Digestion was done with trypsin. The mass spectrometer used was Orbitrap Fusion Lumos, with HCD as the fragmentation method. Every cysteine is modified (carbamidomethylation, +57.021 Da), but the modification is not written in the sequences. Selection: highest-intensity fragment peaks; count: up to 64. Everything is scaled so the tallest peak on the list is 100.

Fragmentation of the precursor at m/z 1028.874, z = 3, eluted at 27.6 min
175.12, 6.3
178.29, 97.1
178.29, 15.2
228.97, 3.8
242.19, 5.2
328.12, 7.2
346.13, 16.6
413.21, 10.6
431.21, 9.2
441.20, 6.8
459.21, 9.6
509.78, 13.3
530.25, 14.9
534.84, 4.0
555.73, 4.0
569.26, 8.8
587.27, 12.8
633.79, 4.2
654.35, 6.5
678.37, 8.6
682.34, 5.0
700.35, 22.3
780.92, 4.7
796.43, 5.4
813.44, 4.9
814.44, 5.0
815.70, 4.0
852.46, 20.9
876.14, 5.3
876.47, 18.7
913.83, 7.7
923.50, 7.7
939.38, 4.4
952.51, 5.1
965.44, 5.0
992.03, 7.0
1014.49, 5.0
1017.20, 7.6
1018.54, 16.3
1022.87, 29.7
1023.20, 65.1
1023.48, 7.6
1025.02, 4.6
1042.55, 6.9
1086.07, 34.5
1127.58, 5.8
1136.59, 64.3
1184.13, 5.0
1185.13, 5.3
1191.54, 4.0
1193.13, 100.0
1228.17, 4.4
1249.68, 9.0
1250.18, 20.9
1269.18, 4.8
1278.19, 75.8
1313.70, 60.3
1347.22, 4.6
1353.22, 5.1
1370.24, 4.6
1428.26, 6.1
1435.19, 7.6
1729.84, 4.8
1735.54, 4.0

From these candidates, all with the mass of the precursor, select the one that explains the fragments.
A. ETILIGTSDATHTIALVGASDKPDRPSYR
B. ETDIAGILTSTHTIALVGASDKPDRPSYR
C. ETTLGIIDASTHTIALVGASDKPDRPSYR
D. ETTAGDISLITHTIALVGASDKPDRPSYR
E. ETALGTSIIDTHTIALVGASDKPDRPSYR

Final answer: B, ETDIAGILTSTHTIALVGASDKPDRPSYR. Matching the b and y ions to the spectrum gives 8 for A, 21 for B, 9 for C, 8 for D and 8 for E.

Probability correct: 99%
Annotated peaks:
1193.13 → y22²⁺
1278.19 → y24²⁺
1023.20 → p-NH3³⁺
1136.59 → y21²⁺
1313.70 → y25²⁺
1086.07 → y20²⁺
1022.87 → p-H2O³⁺
700.35 → b7
1250.18 → y23²⁺ isotope
346.13 → b3
1018.54 → y8
530.25 → b5
509.78 → y8²⁺
587.27 → b6
459.21 → b4
431.21 → a4
1249.68 → y23²⁺
569.26 → b6-H2O
678.37 → y5
923.50 → y17²⁺
913.83 → y26³⁺
328.12 → b3-H2O
992.03 → y18²⁺
1042.55 → y19²⁺
441.20 → b4-H2O
175.12 → y1
1127.58 → y21-H2O²⁺
682.34 → b7-H2O
814.44 → b8 isotope
1184.13 → y22-H2O²⁺
813.44 → b8
1269.18 → y24-H2O²⁺
780.92 → y14²⁺
1370.24 → y26²⁺